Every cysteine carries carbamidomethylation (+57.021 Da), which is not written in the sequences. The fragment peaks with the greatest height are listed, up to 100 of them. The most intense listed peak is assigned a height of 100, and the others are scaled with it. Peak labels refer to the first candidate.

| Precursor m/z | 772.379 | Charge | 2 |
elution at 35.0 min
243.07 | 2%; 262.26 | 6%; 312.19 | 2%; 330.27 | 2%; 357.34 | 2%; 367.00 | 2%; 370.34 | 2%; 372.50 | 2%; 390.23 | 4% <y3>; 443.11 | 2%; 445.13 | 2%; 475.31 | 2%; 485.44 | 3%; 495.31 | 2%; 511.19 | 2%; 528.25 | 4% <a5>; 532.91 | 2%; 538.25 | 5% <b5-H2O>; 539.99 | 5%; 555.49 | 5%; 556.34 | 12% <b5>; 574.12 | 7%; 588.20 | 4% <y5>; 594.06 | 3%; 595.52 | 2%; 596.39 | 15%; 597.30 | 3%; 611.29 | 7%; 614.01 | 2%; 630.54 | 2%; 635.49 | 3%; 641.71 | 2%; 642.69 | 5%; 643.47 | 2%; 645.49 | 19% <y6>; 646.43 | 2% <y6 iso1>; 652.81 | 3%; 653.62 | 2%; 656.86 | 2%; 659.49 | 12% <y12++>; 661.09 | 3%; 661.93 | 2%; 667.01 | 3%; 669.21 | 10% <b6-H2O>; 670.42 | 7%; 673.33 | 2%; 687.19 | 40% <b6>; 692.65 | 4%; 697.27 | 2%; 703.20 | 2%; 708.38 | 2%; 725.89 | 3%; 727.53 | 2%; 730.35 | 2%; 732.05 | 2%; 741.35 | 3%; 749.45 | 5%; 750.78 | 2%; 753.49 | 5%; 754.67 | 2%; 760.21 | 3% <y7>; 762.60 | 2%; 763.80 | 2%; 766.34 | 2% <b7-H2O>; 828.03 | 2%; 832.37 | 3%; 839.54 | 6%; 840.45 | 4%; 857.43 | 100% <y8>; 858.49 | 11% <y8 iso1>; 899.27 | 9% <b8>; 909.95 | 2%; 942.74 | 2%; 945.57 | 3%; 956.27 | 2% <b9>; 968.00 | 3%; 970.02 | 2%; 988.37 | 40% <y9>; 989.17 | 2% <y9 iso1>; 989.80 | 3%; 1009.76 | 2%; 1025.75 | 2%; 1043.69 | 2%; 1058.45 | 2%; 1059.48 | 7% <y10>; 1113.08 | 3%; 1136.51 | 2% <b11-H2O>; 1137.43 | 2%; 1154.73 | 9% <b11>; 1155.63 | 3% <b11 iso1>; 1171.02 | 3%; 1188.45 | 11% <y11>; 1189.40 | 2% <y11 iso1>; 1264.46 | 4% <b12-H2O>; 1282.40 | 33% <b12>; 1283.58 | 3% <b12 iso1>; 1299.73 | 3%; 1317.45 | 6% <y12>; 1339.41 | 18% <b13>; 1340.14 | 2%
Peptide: LLEEAMPDGPTKGW
Estimated probability: 99%
Other contenders: nothing close
Modified residues: none; Intensity explained: 64%; Neutral mass: 1542.743 Da; Residues the ladder does not order: P10-T11

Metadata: The study's record names Acetobacterium wieringae and Anaerotignum neopropionicum DSM 3847. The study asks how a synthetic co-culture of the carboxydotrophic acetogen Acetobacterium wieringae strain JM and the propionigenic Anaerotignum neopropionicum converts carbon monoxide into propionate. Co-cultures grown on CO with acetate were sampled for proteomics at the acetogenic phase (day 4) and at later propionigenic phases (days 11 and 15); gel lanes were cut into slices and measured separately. Cell pellets lysed in SDS buffer with sonication; 60 µg protein run shortly on SDS-PAGE, lane cut into four slices, reduced, alkylated, in-gel trypsin digested, C18 cleanup; nanoLC C18 reversed phase, LTQ-Orbitrap XL positive mode, data-dependent CID MS/MS, label-free quantitation. The enzyme used for digestion was trypsin. Fragmentation: CID. MS2 resolution: low (0.5 m/z tolerance).